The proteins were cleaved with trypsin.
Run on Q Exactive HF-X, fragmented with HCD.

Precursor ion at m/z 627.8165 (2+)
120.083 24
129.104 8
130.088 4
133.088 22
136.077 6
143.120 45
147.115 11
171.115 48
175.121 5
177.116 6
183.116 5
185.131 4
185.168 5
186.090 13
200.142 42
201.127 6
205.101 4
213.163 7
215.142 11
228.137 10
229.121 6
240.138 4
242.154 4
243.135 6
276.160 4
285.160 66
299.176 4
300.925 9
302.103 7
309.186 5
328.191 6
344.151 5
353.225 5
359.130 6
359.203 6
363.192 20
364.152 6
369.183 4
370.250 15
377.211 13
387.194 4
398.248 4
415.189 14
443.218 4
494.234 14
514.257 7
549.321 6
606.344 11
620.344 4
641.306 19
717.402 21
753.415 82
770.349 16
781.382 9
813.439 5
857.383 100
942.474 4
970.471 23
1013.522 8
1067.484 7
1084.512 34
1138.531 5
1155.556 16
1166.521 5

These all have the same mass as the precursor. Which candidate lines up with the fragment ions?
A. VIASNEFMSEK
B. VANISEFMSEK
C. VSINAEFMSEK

Result: B, VANISEFMSEK. b and y ions with a match: 8 for A, 12 for B and 7 for C.

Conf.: confident, 99%
Labelled peaks: imm(F) at 120.083, y1-H2O+ at 129.104, y1-NH3+ at 130.088, a2+ at 143.120, y1+ at 147.115, b2+ at 171.115, IS-H2O internal at 183.116, AN internal at 186.090, NI-CO internal at 200.142, IS internal at 201.127, NI internal at 228.137, y2+ at 276.160, b3+ at 285.160, ANI internal at 299.176, y3+ at 363.192, a4+ at 370.250, b4+ at 398.248, y4+ at 494.234, y5+ at 641.306, y6+ at 770.349, y7+ at 857.383, y8+ at 970.471, y9-NH3+ at 1067.484, y9+ at 1084.512, y10-NH3+ at 1138.531, y10+ at 1155.556